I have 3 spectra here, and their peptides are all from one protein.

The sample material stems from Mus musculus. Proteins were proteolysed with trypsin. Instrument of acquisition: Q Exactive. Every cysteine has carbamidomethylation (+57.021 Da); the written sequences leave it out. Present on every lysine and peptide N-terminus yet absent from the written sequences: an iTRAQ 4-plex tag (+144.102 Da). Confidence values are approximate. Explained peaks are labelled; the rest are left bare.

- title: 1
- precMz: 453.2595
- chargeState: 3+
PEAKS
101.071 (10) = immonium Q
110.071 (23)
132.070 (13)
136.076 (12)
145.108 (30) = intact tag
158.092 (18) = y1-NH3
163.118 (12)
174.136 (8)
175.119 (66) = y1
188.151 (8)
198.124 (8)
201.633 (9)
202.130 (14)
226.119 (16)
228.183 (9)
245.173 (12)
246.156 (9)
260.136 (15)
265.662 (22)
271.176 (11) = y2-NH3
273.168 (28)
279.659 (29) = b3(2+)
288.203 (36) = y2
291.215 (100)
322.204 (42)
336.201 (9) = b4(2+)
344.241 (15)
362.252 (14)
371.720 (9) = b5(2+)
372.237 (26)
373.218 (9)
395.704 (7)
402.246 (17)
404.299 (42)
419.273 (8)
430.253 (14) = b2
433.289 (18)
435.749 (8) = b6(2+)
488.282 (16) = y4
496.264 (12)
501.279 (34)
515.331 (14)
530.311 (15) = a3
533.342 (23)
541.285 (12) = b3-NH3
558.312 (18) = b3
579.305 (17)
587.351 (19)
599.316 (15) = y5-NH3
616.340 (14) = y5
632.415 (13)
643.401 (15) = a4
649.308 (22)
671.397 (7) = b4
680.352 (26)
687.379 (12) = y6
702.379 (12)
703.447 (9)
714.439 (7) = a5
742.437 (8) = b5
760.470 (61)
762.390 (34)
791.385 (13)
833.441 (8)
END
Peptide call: REQLAQAELR
Certainty: 99%

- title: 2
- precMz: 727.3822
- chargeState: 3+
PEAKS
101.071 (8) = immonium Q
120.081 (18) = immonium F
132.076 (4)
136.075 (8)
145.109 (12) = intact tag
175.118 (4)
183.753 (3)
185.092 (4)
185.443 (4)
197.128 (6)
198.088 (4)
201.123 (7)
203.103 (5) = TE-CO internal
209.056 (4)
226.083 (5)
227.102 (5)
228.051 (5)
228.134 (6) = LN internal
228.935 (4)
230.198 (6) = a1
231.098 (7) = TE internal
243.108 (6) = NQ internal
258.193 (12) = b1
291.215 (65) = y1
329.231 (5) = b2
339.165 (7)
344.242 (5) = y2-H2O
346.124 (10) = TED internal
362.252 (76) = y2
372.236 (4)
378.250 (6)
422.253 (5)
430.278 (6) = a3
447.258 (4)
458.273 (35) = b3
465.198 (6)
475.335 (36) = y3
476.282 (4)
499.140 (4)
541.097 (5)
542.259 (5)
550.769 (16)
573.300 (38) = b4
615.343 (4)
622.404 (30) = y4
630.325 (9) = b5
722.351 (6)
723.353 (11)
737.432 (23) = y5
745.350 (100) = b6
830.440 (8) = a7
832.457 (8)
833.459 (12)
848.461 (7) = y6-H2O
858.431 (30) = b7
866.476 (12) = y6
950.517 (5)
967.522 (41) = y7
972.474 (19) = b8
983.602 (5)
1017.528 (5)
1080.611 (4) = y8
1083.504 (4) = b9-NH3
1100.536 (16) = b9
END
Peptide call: LAEN[+0.9840]GDLNQLTEDFLAK
Certainty: 99%

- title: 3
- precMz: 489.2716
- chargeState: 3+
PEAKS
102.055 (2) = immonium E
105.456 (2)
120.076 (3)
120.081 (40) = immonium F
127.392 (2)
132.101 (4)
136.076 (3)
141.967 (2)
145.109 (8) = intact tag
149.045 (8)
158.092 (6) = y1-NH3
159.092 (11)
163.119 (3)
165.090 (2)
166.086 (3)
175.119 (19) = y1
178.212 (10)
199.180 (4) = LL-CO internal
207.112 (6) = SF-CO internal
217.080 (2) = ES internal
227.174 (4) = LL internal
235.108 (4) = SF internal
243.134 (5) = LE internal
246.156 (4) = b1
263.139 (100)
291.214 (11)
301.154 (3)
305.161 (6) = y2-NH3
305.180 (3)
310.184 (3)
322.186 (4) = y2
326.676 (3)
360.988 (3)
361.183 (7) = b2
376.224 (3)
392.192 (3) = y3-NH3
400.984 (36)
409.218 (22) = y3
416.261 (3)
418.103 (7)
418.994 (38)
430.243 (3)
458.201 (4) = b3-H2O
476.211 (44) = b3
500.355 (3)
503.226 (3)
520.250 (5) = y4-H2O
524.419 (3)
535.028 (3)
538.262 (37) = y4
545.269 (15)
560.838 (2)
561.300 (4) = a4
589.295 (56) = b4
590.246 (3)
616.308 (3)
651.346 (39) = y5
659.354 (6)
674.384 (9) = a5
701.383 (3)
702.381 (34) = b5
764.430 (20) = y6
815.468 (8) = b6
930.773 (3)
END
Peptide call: TN[+0.9840]DLLLLESFR
Certainty: 99%

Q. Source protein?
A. Coiled-coil domain-containing protein 63 (Ccdc63, Q8CDV6).

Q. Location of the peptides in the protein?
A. REQLAQAELR (20-29), LAENGDLNQLTEDFLAK (310-326), TNDLLLLESFR (451-461).

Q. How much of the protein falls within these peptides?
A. In residues: 38 of 558, or 7%.